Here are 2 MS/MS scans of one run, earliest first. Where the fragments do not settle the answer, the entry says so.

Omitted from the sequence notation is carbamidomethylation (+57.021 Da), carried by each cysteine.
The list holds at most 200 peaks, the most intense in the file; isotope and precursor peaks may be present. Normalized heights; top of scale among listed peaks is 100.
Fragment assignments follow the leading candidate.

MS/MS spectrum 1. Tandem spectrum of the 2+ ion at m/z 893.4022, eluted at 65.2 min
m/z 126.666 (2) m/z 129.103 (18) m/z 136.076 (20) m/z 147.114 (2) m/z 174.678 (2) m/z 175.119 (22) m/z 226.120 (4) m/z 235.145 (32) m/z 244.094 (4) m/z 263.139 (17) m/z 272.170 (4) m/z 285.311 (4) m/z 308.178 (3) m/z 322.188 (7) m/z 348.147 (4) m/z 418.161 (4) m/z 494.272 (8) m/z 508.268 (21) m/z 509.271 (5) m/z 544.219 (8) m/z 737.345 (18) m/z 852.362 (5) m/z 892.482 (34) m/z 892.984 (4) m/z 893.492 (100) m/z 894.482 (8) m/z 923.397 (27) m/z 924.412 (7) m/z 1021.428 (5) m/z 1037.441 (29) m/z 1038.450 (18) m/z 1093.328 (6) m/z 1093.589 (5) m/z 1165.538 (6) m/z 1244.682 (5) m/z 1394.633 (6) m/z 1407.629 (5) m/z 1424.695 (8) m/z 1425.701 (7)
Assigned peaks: 175.119 (y1), 322.188 (y2), 508.268 (y3), 737.345 (y5), 852.362 (y6), 923.397 (y7), 1037.441 (y8), 1165.538 (y9), 1394.633 (y11), 263.139 (b2), 235.145 (a2), 136.076 (imm. Y), 509.271 (y3 iso1), 1038.450 (y8 iso1)
Proposed peptide: YVEN(+0.98)NKNADNDWFR
Conf.: 0.40
Other possibilities: YVENN(+0.98)KNADNDWFR (0.35); YVENNKNADNDWFR via the M+1 peak (0.15)

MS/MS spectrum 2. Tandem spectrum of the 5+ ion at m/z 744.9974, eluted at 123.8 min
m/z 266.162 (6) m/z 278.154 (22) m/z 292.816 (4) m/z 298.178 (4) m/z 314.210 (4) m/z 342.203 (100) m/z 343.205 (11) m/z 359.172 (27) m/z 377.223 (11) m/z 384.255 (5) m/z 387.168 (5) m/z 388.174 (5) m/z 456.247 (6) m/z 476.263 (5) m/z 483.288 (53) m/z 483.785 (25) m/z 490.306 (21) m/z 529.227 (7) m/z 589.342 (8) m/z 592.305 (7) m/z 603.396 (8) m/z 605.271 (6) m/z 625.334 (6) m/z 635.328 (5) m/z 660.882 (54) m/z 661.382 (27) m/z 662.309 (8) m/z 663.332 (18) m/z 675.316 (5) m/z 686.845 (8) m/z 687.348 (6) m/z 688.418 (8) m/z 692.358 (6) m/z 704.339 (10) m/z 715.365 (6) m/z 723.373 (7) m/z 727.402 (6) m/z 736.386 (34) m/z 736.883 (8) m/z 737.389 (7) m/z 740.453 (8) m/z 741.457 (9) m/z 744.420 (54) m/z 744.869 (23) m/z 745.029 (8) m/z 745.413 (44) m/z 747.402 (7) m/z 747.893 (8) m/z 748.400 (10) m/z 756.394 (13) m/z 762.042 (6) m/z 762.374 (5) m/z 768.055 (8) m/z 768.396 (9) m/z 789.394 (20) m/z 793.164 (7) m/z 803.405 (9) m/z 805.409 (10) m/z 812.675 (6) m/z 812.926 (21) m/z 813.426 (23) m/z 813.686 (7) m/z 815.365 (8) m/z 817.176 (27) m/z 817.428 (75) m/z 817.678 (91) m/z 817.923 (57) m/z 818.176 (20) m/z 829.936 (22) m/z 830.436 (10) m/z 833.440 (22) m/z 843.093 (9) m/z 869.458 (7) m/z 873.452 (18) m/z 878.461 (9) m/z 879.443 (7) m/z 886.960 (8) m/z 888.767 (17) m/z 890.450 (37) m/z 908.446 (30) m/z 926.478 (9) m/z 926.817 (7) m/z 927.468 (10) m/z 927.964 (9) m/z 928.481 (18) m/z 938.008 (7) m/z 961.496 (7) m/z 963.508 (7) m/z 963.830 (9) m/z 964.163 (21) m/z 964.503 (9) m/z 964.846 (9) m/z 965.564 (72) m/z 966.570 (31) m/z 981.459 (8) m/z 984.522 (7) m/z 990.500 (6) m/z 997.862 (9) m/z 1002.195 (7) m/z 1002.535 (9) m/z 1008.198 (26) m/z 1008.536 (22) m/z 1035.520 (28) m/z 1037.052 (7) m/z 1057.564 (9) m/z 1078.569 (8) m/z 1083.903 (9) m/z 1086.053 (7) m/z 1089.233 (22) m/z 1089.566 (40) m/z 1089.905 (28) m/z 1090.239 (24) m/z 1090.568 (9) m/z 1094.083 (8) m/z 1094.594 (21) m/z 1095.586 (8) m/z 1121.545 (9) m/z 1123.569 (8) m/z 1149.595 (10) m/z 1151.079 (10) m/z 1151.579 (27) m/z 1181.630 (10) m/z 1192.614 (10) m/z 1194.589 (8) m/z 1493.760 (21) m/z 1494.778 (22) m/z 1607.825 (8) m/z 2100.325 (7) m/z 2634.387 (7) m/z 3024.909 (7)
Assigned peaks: 278.154 (y2), 377.223 (y3), 490.306 (y4), 603.396 (y5), 740.453 (y6), 965.564 (y8), 483.288 (y8^2), 1094.594 (y9), 1181.630 (y10), 1493.760 (y13), 747.402 (y13^2), 1607.825 (y14), 1037.052 (y18^2), 1008.198 (y26^3), 342.203 (b3), 1057.564 (b18^2), 928.481 (y16-NH3^2), 984.522 (b9-H2O), 314.210 (a3), 476.263 (int PQHL), 529.227 (int PNTSE), 688.418 (int PQHLLV), 343.205 (b3 iso1), 483.785 (y8^2 iso1), 966.570 (y8 iso1), 1008.536 (y26^3 iso1)
Proposed peptide: IVEIPFN(+0.98)STNKYQLSIHKNPNTSEPQHLLVMK
Conf.: 0.40
Other possibilities: IVEIPFNSTN(+0.98)KYQLSIHKNPNTSEPQHLLVMK (0.25); IVEIPFNSTNKYQ(+0.98)LSIHKNPNTSEPQHLLVMK (0.15); IVEIPFNSTNKYQLSIHKNPNTSEPQHLLVMK via the M+1 peak (0.05)

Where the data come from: Sample: Homo sapiens. The sample: material: colon mucosa biopsy; clinical group: rheumatoid arthritis, gastrointestinal healthy; method: label-free LC-MS/MS, Q Exactive Plus, positive DDA. Protein cleavage by trypsin. The spectra were recorded with HCD fragmentation.